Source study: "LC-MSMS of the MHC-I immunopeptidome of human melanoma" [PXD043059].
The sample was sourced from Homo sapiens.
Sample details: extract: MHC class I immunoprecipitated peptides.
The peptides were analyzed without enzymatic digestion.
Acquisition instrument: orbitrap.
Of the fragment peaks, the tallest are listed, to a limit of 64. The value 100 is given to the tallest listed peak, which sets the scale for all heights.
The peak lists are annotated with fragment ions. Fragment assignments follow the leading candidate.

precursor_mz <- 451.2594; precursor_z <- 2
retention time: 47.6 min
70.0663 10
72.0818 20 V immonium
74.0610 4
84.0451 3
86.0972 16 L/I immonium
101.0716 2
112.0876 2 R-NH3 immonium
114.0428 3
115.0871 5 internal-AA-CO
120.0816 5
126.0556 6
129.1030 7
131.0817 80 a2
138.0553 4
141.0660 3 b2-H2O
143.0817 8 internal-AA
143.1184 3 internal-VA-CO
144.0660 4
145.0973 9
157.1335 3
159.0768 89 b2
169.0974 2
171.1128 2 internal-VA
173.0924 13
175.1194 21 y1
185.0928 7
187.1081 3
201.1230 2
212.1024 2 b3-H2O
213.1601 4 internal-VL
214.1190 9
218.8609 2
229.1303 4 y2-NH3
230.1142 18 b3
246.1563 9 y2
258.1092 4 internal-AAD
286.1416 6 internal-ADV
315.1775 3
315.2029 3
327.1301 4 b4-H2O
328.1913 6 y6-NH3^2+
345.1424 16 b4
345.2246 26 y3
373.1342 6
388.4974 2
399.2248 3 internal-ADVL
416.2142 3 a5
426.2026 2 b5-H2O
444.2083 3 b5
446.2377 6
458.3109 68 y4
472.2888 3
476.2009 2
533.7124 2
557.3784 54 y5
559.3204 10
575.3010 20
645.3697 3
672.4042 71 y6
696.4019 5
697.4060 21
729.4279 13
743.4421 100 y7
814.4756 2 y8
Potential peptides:
1. SAADVLVAR | high, 99%
Modified residues: none
Mass error: +1.5 ppm
Explained intensity: 77%
Cleavages seen: 8 of 8
Organism: Homo sapiens
Measured neutral mass: 900.504 Da
Order not fixed by the main ion series: none